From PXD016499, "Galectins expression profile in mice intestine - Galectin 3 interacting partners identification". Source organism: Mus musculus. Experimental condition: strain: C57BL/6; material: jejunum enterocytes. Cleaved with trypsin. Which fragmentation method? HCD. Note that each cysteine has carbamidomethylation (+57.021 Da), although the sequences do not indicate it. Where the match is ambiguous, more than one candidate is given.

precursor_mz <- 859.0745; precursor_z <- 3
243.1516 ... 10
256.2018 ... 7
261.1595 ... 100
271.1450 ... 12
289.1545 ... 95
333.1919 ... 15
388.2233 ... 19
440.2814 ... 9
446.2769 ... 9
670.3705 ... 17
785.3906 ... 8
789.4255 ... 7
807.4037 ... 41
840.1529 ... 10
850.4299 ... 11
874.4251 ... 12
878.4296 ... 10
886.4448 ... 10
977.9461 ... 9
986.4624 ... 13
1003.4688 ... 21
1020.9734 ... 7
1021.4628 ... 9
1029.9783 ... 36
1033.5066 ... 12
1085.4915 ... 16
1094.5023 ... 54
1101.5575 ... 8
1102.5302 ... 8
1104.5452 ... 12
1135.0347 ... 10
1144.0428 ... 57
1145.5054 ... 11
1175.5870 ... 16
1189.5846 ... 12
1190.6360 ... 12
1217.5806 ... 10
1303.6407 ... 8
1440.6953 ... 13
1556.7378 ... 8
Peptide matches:
- [Acetyl]-VFVESSETVDHQAAFTDSHLWK, 80%
Peaks accounted for: {"a2": 261.16, "b2": 289.15, "y20++": 1144.04, "y19++": 1094.50, "y18++": 1029.98, "b3": 388.22, "y5": 670.37, "y10": 1175.59, "y19-H2O++": 1085.49, "y2": 333.19, "y17++": 986.46, "y12": 1440.70, "b2-H2O": 271.15, "y9": 1104.55, "y8": 1033.51, "y21++": 1217.58, "y7": 886.44, "y15++": 878.43, "y20-H2O++": 1135.03, "y17-NH3++": 977.95, "y18-NH3++": 1021.46, "y3": 446.28, "y11": 1303.64, "y6": 785.39, "y18-H2O++": 1020.97}